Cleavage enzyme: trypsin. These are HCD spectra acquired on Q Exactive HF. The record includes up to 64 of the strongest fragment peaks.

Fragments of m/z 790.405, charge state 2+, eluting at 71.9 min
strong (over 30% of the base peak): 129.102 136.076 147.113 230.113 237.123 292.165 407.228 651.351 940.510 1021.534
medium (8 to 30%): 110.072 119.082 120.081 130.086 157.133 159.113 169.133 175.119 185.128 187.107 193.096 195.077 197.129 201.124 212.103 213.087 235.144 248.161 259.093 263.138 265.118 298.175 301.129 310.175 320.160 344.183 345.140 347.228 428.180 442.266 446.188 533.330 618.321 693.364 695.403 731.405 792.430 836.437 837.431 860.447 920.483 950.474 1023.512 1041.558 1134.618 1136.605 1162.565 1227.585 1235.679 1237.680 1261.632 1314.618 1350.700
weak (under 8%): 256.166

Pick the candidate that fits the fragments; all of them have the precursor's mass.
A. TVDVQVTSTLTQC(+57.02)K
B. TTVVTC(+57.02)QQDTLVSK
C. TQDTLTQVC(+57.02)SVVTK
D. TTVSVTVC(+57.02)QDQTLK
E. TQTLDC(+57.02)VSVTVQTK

C, sequence TQDTLTQVC(+57.02)SVVTK. How many b and y ions match? 2 for A, 1 for B, 14 for C, 1 for D and 5 for E.

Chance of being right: 0.99
Ions assigned:
* 147.113 = y1
* 248.161 = y2
* 347.228 = y3
* 533.330 = y5
* 693.364 = y6
* 792.430 = y7
* 920.483 = y8
* 1021.534 = y9
* 1134.618 = y10
* 1235.679 = y11
* 1350.700 = y12
* 230.113 = b2
* 345.140 = b3
* 446.188 = b4
* 129.102 = y1-18
* 130.086 = y1-17
* 212.103 = b2-18
* 213.087 = b2-17
* 428.180 = b4-18
* 442.266 = internal LTQV